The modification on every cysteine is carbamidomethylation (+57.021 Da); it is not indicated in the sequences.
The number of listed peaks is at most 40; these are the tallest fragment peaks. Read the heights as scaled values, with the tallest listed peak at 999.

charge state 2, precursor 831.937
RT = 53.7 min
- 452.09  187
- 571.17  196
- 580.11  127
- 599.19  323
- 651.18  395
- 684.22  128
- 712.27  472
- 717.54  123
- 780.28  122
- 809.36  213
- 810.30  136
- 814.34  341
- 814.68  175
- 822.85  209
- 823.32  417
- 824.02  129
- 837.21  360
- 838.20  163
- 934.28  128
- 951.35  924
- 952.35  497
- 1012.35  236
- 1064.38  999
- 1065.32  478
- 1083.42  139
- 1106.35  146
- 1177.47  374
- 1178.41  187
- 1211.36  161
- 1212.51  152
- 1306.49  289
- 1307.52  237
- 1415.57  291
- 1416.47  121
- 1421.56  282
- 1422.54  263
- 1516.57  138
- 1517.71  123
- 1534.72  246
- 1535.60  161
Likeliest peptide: KLDEILNGEAQGFTK - very strong, 99%
Formula: C73H119N19O25
Calculated mass: 1661.8625 Da
Residues the ladder does not order: G12-F13
Ion assignments: 452.09 = y(4), 571.17 = a(5), 580.11 = y(5), 599.19 = b(5), 651.18 = y(6), 684.22 = a(6), 712.27 = b(6), 780.28 = y(7), 809.36 = b(7)-NH3, 810.30 = b(7)-NH3 isotope, 822.85 = prec-H2O++, 837.21 = y(8), 838.20 = y(8) isotope, 934.28 = y(9)-NH3, 951.35 = y(9), 952.35 = y(9) isotope, 1012.35 = b(9), 1064.38 = y(10), 1065.32 = y(10) isotope, 1083.42 = b(10), 1177.47 = y(11), 1178.41 = y(11) isotope, 1211.36 = b(11), 1212.51 = b(11) isotope, 1306.49 = y(12), 1307.52 = y(12) isotope, 1415.57 = b(13), 1416.47 = b(13) isotope, 1421.56 = y(13), 1422.54 = y(13) isotope, 1516.57 = b(14), 1517.71 = b(14) isotope, 1534.72 = y(14), 1535.60 = y(14) isotope

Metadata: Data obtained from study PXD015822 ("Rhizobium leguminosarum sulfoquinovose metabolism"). The sample was obtained from Rhizobium cf. leguminosarum. Sample conditions: material: whole cell lysate; treatment: sulfoquinovose. The peptides result from digestion with trypsin. Which instrument and fragmentation? LTQ Orbitrap Elite and CID. Fragment tolerance: 0.5 m/z.